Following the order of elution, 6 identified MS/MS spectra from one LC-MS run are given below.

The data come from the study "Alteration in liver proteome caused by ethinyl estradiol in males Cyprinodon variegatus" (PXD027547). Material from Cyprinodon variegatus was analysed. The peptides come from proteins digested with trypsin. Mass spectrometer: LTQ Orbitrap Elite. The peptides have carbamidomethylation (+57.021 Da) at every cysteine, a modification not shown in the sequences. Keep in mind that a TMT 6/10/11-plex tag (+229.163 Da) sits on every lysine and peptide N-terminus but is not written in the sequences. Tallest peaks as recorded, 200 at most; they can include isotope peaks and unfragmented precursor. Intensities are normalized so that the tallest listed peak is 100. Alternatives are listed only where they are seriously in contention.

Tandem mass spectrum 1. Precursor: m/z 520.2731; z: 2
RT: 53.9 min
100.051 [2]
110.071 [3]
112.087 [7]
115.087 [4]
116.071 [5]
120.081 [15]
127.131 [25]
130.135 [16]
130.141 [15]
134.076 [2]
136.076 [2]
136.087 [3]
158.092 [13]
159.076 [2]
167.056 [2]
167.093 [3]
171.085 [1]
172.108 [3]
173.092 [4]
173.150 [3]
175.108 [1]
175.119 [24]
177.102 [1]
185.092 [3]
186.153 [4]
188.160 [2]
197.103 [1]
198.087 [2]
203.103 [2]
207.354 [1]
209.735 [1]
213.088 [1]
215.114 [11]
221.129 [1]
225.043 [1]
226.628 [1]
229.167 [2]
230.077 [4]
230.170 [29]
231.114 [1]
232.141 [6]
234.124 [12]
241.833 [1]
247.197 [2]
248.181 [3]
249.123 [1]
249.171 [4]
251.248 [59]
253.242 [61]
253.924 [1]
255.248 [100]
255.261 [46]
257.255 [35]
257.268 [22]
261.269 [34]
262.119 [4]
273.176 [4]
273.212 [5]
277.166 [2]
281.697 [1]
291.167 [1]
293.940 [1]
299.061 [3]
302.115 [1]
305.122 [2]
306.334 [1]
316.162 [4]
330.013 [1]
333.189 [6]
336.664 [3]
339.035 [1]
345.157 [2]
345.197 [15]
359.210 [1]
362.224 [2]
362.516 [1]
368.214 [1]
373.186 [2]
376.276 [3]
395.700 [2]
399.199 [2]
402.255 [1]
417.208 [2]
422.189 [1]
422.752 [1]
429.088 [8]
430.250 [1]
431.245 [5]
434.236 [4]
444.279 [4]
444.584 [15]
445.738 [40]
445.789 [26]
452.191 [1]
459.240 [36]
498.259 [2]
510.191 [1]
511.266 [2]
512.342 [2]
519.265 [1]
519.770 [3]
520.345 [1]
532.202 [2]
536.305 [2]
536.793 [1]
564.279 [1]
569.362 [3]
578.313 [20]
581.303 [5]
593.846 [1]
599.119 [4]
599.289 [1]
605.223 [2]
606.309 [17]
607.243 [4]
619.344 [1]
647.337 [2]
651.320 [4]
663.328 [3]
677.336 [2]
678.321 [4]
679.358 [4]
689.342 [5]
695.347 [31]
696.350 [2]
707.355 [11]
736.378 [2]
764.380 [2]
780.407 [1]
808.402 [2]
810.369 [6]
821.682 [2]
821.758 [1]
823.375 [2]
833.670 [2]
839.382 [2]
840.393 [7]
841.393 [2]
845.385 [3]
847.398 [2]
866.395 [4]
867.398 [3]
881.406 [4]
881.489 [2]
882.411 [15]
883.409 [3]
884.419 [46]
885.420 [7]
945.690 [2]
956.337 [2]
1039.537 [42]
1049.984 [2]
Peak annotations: y1 +R = 175.119 | y2 +G = 232.141 | y3 +T = 333.189 | y4 +T = 434.236 | y5 +F = 581.303 | y6 +N = 695.347 | b1 +D = 345.197 | b2 +N = 459.240 | b3 +F = 606.309 | b4 +T = 707.355 | b5 +T = 808.402 | y1-NH3 = 158.092 | y2-NH3 = 215.114 | y3-NH3 = 316.162 | y4-NH3 = 417.208 | y5-NH3 = 564.279 | y6-H2O = 677.336 | y6-NH3 = 678.321 | b4-H2O = 689.342 | a2 = 431.245 | a3 = 578.313 | a4 = 679.358 | a5 = 780.407 | prec-H2O++ = 511.266 | prec = 1039.537 | Imm-R-NH3 = 112.087 | Imm-F = 120.081 | cleaved tag = 230.170 | reporter = 127.131 | reporter = 130.135 | reporter = 130.141 | y6 isotope = 696.350
First choice: DNFTTGR - near certain

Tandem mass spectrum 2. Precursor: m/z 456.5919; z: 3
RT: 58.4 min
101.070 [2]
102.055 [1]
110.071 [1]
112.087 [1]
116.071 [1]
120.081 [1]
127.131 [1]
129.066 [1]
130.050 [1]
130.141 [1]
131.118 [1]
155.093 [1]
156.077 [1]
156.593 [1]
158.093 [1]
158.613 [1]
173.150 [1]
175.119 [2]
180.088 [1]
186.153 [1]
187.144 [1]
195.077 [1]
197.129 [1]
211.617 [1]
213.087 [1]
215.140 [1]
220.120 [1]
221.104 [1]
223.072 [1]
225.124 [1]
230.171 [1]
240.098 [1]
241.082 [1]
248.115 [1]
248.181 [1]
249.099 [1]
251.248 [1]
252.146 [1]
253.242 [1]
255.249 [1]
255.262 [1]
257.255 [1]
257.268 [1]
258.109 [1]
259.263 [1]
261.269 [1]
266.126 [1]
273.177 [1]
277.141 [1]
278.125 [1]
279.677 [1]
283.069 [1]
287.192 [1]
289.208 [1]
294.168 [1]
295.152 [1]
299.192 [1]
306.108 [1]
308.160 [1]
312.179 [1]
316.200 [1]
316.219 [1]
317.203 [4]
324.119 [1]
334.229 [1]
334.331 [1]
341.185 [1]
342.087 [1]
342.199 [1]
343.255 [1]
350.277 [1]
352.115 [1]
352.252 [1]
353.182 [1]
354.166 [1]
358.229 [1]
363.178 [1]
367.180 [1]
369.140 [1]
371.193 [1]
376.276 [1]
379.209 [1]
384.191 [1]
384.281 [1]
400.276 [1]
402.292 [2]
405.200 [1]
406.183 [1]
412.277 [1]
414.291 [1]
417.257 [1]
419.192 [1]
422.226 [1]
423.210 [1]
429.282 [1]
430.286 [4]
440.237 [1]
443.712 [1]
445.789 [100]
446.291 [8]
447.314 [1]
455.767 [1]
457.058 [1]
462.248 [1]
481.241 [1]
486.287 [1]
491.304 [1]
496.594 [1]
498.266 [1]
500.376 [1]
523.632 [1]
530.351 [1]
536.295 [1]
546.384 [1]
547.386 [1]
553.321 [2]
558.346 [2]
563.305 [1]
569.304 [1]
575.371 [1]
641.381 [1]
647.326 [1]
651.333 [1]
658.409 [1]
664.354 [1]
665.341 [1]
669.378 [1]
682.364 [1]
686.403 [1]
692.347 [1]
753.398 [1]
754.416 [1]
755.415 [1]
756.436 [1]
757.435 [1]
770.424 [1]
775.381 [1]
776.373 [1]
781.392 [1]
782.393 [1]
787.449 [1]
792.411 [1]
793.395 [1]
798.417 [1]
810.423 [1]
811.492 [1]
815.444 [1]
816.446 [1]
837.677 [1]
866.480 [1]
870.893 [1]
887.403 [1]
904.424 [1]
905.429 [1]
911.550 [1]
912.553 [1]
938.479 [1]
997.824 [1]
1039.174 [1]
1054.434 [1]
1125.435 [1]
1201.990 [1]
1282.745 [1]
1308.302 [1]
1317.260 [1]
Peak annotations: y1 +R = 175.119 | y2 +H = 312.179 | y2++ = 156.593 | y3 +Q = 440.237 | y4 +L = 553.321 | y5 +E = 682.364 | y6 +Q = 810.423 | y7 +Q = 938.479 | b1 +S = 317.203 | b2 +I = 430.286 | b3 +Q = 558.346 | b4 +Q = 686.403 | b5 +E = 815.444 | y1-NH3 = 158.093 | y2-H2O = 294.168 | y2-NH3 = 295.152 | y3-H2O = 422.226 | y3-NH3 = 423.210 | y4-NH3 = 536.295 | y5-H2O = 664.354 | y5-NH3 = 665.341 | y6-H2O = 792.411 | y6-NH3 = 793.395 | b2-H2O = 412.277 | b4-NH3 = 669.378 | b5-NH3 = 798.417 | a1 = 289.208 | a2 = 402.292 | a3 = 530.351 | a4 = 658.409 | a5 = 787.449 | Imm-Q = 101.070 | Imm-E = 102.055 | Imm-H = 110.071 | Imm-R-NH3 = 112.087 | cleaved tag = 230.171 | reporter = 127.131 | reporter = 130.141 | b5 isotope = 816.446
First choice: SIQQELQHR - very likely

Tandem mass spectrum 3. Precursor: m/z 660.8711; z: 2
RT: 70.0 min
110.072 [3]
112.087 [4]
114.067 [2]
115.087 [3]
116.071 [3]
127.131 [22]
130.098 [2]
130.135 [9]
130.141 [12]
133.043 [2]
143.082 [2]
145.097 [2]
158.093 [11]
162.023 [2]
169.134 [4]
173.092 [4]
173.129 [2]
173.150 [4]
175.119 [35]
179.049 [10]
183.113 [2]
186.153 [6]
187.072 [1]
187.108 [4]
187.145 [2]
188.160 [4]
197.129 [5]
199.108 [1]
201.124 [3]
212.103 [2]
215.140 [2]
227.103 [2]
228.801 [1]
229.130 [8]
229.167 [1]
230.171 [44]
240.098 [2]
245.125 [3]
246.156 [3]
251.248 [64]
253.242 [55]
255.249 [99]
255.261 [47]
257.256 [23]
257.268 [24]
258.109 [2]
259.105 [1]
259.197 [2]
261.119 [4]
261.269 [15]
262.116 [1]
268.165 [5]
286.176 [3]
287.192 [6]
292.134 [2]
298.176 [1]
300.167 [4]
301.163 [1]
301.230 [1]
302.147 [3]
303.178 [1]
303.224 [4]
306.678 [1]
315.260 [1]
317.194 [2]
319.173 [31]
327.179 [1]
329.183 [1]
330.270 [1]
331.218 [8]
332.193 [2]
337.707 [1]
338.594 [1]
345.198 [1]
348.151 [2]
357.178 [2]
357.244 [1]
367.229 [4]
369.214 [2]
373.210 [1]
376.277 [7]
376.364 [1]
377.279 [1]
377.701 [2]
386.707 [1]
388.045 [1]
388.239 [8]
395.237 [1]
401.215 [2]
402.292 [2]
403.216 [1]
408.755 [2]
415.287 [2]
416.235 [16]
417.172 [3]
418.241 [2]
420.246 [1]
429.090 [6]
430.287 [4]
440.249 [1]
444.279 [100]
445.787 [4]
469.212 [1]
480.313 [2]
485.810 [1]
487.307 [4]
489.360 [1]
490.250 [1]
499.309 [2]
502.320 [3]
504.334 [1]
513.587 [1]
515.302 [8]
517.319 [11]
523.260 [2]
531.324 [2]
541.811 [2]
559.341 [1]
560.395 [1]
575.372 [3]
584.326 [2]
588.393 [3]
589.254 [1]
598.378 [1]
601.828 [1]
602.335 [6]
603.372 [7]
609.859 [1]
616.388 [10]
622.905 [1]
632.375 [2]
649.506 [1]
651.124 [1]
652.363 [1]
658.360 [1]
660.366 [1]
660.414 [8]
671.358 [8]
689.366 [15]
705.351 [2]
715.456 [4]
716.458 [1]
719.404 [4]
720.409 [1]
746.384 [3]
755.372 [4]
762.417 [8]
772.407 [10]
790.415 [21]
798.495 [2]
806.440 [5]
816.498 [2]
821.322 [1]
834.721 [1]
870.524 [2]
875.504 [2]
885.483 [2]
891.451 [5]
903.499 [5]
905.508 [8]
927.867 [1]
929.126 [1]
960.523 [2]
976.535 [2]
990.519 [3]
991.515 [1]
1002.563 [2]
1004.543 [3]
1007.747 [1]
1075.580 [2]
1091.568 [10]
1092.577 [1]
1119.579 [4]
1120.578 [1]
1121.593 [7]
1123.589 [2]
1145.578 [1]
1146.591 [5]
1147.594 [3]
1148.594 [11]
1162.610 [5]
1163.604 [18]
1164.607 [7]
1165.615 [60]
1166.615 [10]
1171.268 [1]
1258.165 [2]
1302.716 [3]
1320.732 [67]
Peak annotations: y1 +R = 175.119 | y3 +GS = 319.173 | y7 = 705.351 | y9 +SV = 891.451 | y10 +V = 990.519 | b1 +T = 331.218 | b2 +V = 430.287 | b3 +S = 517.319 | b4 +V = 616.388 | b5 +V = 715.456 | b6 +T = 816.498 | b8 +AD = 1002.563 | y1-NH3 = 158.093 | y2-NH3 = 245.125 | y3-H2O = 301.163 | y3-NH3 = 302.147 | y4-NH3 = 417.172 | y6-NH3 = 589.254 | b3-H2O = 499.309 | b4-H2O = 598.378 | b6-H2O = 798.495 | a1 = 303.224 | a2 = 402.292 | a4 = 588.393 | prec-NH3++ = 652.363 | prec = 1320.732 | Imm-R-NH3 = 112.087 | cleaved tag = 230.171 | reporter = 127.131 | reporter = 130.135 | reporter = 130.141 | b5 isotope = 716.458 | y10 isotope = 991.515
First choice: TVSVVTADGSR - very likely

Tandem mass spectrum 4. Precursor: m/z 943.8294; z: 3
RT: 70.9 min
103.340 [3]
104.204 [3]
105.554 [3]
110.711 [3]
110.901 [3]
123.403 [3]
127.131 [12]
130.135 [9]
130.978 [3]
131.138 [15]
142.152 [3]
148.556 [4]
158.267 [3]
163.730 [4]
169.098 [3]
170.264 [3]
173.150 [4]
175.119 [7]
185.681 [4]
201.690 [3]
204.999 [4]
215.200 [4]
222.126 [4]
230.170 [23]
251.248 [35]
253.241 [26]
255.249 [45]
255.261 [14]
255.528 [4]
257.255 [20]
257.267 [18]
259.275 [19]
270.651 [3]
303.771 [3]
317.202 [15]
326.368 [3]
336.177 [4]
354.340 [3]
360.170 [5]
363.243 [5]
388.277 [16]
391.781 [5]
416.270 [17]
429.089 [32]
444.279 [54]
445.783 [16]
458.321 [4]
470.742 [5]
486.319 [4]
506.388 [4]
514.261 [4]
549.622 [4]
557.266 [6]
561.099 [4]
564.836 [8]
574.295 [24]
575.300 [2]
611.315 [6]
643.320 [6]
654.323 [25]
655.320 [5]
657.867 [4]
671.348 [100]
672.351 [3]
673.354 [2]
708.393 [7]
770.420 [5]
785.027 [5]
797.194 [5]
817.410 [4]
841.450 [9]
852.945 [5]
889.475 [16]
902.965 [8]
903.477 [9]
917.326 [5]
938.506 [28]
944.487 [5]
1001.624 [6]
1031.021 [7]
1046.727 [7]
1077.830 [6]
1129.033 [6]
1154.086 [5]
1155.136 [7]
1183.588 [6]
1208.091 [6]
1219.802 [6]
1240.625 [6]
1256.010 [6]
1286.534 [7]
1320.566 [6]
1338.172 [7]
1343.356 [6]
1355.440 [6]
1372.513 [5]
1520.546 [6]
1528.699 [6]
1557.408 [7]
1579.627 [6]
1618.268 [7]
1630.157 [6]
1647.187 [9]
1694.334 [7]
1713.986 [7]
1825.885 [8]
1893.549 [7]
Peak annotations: y1 +R = 175.119 | y6 = 574.295 | y7 +P = 671.348 | y7++ = 336.177 | y8 +V = 770.420 | y9 +A = 841.450 | y10 +P = 938.506 | y14 = 1240.625 | b1 +S = 317.202 | b2 +V = 416.270 | b6++ = 564.836 | b8++ +EG = 657.867 | b9++ +T = 708.393 | b14++ = 902.965 | y6-NH3 = 557.266 | y7-NH3 = 654.323 | a2 = 388.277 | cleaved tag = 230.170 | reporter = 127.131 | reporter = 130.135 | reporter = 131.138 | y6 isotope = 575.300 | y7-NH3 isotope = 655.320 | y7 isotope = 672.351 | y7 2nd isotope = 673.354
First choice: SVPKEEEGTSSGGTSPAVPPTSGGR - near certain

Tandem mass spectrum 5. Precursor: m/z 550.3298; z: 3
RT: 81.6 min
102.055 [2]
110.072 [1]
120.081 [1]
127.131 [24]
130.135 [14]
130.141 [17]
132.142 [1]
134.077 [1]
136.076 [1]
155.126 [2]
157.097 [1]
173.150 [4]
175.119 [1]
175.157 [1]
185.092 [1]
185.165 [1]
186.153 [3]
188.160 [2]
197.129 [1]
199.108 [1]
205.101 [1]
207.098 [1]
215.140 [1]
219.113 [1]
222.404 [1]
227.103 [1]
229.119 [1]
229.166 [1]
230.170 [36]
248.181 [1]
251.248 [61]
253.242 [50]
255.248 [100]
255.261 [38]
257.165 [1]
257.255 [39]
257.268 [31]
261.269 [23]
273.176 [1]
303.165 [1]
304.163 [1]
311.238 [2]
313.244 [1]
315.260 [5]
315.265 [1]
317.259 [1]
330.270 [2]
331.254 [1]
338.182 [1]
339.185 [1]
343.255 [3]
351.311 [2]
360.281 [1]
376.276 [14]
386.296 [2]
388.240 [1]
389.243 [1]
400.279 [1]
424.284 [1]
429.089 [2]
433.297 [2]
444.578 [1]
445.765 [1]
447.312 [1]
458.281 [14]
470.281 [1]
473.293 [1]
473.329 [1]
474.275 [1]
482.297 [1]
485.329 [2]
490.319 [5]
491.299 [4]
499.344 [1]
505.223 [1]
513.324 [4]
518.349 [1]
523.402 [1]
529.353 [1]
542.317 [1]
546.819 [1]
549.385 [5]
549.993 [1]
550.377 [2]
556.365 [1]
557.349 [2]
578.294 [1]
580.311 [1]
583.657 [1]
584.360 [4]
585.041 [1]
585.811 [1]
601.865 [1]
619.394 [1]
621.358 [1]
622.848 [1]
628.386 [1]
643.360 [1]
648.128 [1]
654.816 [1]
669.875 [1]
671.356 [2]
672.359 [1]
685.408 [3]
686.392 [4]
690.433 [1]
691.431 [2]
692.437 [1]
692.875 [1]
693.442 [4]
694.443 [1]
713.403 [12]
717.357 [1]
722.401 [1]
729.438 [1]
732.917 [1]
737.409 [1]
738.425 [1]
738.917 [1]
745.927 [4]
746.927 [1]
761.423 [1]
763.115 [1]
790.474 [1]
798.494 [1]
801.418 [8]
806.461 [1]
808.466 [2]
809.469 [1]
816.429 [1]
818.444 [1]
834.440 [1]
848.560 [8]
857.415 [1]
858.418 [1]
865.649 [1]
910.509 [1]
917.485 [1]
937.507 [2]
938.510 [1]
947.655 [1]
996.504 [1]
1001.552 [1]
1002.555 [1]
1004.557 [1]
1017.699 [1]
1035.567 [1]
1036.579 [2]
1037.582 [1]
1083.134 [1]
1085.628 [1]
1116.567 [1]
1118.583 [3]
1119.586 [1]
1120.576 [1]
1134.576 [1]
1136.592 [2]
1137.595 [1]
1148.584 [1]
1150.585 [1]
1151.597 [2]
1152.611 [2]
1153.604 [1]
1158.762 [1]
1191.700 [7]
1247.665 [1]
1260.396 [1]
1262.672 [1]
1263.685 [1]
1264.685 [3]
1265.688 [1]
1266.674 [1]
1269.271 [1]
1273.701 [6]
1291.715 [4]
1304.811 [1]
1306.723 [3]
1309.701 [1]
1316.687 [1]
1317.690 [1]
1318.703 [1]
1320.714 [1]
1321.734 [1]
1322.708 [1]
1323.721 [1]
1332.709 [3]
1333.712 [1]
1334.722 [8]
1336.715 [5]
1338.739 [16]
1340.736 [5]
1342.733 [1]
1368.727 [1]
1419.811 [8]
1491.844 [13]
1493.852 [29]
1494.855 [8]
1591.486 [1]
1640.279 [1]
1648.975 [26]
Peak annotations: y1 +K = 376.276 | y2 +D = 491.299 | y3 +K = 848.560 | y4++ +D = 482.297 | y5++ +E = 546.819 | y6 +V = 1191.700 | y7 +D = 1306.723 | b1 +L = 343.255 | b2 +D = 458.281 | b3 +V = 557.349 | b4 +E = 686.392 | b5 +D = 801.418 | b7 +KD = 1273.701 | y2-H2O = 473.293 | y2-NH3 = 474.275 | a1 = 315.260 | a3 = 529.353 | prec = 1648.975 | Imm-E = 102.055 | cleaved tag = 230.170 | reporter = 127.131 | reporter = 130.135 | reporter = 130.141
First choice: LDVEDKDK - very likely

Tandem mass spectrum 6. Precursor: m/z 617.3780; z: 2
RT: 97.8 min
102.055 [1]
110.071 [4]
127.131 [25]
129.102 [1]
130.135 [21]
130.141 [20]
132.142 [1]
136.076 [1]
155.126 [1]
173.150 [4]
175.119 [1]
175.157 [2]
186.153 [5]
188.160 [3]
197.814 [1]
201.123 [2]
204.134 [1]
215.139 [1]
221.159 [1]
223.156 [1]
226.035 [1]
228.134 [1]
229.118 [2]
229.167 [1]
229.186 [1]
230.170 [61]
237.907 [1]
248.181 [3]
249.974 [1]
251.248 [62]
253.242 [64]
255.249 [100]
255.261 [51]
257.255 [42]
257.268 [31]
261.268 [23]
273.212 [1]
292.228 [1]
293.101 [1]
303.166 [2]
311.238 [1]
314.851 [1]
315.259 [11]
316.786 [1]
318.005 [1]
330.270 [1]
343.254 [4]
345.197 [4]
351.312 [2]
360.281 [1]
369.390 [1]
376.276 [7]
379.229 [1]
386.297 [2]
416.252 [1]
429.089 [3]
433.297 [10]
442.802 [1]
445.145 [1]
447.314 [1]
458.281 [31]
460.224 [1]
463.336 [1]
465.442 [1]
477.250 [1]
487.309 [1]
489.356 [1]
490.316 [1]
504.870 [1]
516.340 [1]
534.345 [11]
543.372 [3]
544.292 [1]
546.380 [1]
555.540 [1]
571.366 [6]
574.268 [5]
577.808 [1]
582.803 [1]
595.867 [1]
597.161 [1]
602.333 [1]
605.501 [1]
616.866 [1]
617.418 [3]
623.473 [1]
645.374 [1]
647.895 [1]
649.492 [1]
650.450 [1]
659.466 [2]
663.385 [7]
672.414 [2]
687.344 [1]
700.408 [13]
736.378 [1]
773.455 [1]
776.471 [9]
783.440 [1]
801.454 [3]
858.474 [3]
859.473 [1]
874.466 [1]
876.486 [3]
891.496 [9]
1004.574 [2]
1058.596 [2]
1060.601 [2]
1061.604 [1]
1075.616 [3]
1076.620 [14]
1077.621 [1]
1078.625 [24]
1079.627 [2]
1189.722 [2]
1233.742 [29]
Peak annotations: y1 +K = 376.276 | y2 +G = 433.297 | y3 +T = 534.345 | y4 +E = 663.385 | y5 +L = 776.471 | y6 +D = 891.496 | b1 +I = 343.254 | b2 +D = 458.281 | b3 +L = 571.366 | b4 +E = 700.408 | b5 +T = 801.454 | b6 +G = 858.474 | y4-H2O = 645.374 | y6-NH3 = 874.466 | b5-H2O = 783.440 | a1 = 315.259 | a3 = 543.372 | a4 = 672.414 | a5 = 773.455 | prec = 1233.742 | Imm-E = 102.055 | cleaved tag = 230.170 | reporter = 127.131 | reporter = 130.135 | reporter = 130.141 | b6 isotope = 859.473
First choice: IDLETGK - near certain